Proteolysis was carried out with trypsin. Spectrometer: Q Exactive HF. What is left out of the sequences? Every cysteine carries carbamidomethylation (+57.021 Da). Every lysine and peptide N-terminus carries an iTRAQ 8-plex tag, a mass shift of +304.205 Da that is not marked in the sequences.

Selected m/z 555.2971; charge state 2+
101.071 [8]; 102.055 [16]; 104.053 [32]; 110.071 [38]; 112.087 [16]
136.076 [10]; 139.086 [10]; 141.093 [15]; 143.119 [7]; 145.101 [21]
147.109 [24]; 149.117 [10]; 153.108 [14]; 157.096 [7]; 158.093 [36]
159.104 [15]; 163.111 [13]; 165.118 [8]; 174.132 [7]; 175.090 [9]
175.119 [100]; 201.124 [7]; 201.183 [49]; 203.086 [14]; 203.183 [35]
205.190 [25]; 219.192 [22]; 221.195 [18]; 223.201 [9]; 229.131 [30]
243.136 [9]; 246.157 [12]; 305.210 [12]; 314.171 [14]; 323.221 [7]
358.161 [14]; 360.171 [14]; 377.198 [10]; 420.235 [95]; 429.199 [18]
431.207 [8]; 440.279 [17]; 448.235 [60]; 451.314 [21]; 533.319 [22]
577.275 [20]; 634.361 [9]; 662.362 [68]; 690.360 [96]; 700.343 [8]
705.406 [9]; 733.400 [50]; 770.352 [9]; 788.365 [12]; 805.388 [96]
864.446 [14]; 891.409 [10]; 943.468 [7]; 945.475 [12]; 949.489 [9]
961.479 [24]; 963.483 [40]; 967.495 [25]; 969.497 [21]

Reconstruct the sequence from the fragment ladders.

Neutral mass 1108.580 Da (precursor m/z 555.2971, 2+).

Here is the y series, read from the C-terminus and starting from water plus a proton (19.018):
y1 175.119: +156.101 = R
y2 246.157: +71.038 = A
y3 377.198: +131.041 = M
y4 448.235: +71.037 = A
y5 577.275: +129.040 = E
y6 690.360: +113.085 = L/I
From: last y ion; to: whole peptide (MH+); difference: 419.23 = D with the terminal +304.21

For the b series, read from the N-terminus and start from a proton (1.007):
b1 420.235: +419.228 = D with the terminal +304.21
b2 533.319: +113.084 = L/I
b3 662.362: +129.043 = E
b4 733.400: +71.038 = A
b5 864.446: +131.046 = M
End of the b ladder to MH+ - H2O: 227.13 = possibly A + R, or L/I + N, or Q + V

The matched peptide reads DLEAMAR and has a calculated mass of 1108.585 Da. Caveat: nothing in these steps tells L from I.

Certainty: firm
Assigned peaks: Imm-E at 102.055 | Imm-M at 104.053 | Imm-R-17 at 112.087 | y1-17 at 158.093 | AM-28 internal at 175.090 | y1 at 175.119 | AM internal at 203.086 | y2-17 at 229.131 | LE internal at 243.136 | y2 at 246.157 | cleaved tag at 305.210 | LEA internal at 314.171 | y3-17 at 360.171 | y3 at 377.198 | b1 at 420.235 | y4-17 at 431.207 | y4 at 448.235 | b2 at 533.319 | y5 at 577.275 | a3 at 634.361 | b3 at 662.362 | y6 at 690.360 | a4 at 705.406 | b4 at 733.400 | b5 at 864.446